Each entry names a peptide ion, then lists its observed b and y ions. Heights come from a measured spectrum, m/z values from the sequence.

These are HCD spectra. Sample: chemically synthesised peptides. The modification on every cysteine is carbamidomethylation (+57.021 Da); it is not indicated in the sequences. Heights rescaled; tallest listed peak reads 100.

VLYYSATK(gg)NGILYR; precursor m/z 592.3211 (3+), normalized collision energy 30
175.119 37 y1
213.160 92 b2
338.182 47 y2
376.223 18 b3
451.266 77 y3
489.280 15 y7++
539.804 37 y8++
564.350 27 y4
575.322 26 y9++
618.838 46 y10++
621.372 61 y5
700.370 47 y11++
735.415 100 y6
781.902 61 y12++
838.444 10 y13++
977.553 36 y7
1078.600 37 y8
1149.637 22 y9
1236.670 43 y10

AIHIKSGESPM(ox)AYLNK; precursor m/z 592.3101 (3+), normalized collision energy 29
147.113 27 y1
185.128 11 b2
261.156 23 y2
322.187 48 b3
374.240 11 y3
426.718 100 y7++
435.271 18 b4
462.251 12 b9++
470.234 12 y8++
510.777 11 b10++
537.303 14 y4
584.295 16 b11++
608.340 27 y5
619.814 16 b12++
670.829 11 y12++
701.345 11 b13++
727.371 21 y13++
755.376 12 y6
757.887 5 b14++
795.901 39 y14++
814.909 4 b15++
836.462 11 b8
852.428 30 y7
923.495 25 b9
939.460 5 y8
1212.557 4 y11
1238.620 2 b12
1340.651 2 y12

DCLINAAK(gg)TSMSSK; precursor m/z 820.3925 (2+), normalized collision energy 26
147.113 5 y1
234.145 5 y2
276.065 39 b2
321.177 11 y3
389.149 71 b3
452.217 3 y4
502.233 22 b4
539.249 12 y5
569.780 4 y10++
616.276 6 b5
626.322 9 y11++
640.297 21 y6
682.864 14 y12++
687.313 16 b6
758.350 5 b7
762.879 10 y13++
882.435 20 y7
953.472 42 y8
1000.488 5 b8
1024.509 32 y9
1138.552 100 y10
1188.568 3 b10
1251.636 35 y11
1364.720 8 y12

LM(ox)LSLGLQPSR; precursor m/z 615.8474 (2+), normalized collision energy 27
175.119 3 y1
261.127 75 b2
359.204 48 y3
374.211 23 b3
461.243 14 b4
485.788 2 y9++
487.262 19 y4
559.305 16 y10++
574.327 5 b5
600.346 12 y5
631.348 4 b6
657.368 69 y6
744.432 4 b7
770.452 35 y7
857.484 63 y8
872.491 5 b8
970.568 100 y9
1117.603 3 y10

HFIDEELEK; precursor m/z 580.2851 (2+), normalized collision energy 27
147.113 36 y1
276.155 18 y2
285.135 73 b2
389.239 18 y3
513.246 18 b4
647.325 18 y5
762.352 18 y6
771.331 36 b6
875.436 91 y7
884.415 27 b7
1013.457 27 b8
1022.504 100 y8

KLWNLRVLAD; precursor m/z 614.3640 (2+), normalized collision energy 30
134.045 3 y1
205.082 9 y2
242.186 15 b2
318.166 2 y3
406.250 5 b6++
428.266 8 b3
455.785 7 b7++
493.775 1 y8++
512.327 27 b8++
547.845 31 b9++
573.336 10 y5
655.393 2 b5
686.420 11 y6
800.462 32 y7
811.494 6 b6
910.562 3 b7
986.542 100 y8
1023.646 3 b8
1099.626 48 y9

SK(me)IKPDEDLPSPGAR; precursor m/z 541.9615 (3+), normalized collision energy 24
200.619 2 y4++
230.150 3 b2
292.661 45 y6++
342.208 6 b6++
343.234 4 b3
349.203 3 y7++
400.230 14 y4
406.729 7 b7++
464.243 32 b8++
471.329 3 b4
487.262 8 y5
520.785 70 b9++
569.311 5 b10++
577.278 3 y11++
584.315 100 y6
612.827 6 b11++
683.409 2 b6
697.399 7 y7
697.867 4 y13++
812.426 6 y8
927.478 5 b8
941.469 2 y9
1040.562 20 b9

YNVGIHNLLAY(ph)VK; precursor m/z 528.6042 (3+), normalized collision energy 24
147.113 3 y1
246.181 1 y2
278.114 46 b2
337.170 2 y5++
377.182 7 b3
399.698 3 b7++
456.240 3 b8++
489.211 6 y3
519.263 16 y8++
560.248 30 y4
575.805 8 y9++
604.315 76 y10++
653.850 100 y11++
673.332 19 y5
710.871 50 y12++
786.416 4 y6
900.459 6 y7
911.473 3 b8
1037.518 1 y8